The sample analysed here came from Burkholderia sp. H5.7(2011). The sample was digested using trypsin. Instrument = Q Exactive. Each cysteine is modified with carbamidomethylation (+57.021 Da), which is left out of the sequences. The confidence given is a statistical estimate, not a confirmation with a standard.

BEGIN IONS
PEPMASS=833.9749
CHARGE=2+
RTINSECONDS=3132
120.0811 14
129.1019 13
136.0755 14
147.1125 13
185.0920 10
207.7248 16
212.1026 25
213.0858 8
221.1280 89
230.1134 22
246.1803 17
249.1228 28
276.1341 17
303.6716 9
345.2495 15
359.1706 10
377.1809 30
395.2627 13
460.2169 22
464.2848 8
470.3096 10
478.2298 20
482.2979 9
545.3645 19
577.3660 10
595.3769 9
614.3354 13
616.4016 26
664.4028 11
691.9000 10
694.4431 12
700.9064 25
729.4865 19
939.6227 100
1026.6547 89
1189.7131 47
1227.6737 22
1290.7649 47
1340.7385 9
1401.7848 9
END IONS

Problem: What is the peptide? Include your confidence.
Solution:
1. TFQTYSPLLASIVVK - 99%

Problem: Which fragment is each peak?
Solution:
- immonium F, 120.0811
- y1-H2O, 129.1019
- immonium Y, 136.0755
- y1, 147.1125
- internal SP, 185.0920
- internal QT-H2O, 212.1026
- a2, 221.1280
- internal QT, 230.1134
- y2, 246.1803
- b2, 249.1228
- internal FQ, 276.1341
- y3, 345.2495
- b3-H2O, 359.1706
- b3, 377.1809
- internal PLLA, 395.2627
- b4-H2O, 460.2169
- y9^2, 470.3096
- b4, 478.2298
- internal PLLAS, 482.2979
- y5, 545.3645
- internal PLLASI, 595.3769
- y6, 616.4016
- y13-H2O^2, 700.9064
- y7, 729.4865
- y9, 939.6227
- y10, 1026.6547
- y11, 1189.7131
- y12, 1290.7649
- y13-NH3, 1401.7848

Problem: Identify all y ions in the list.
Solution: y1, y2, y3, y5, y6, y7, y9, y10, y11 and y12.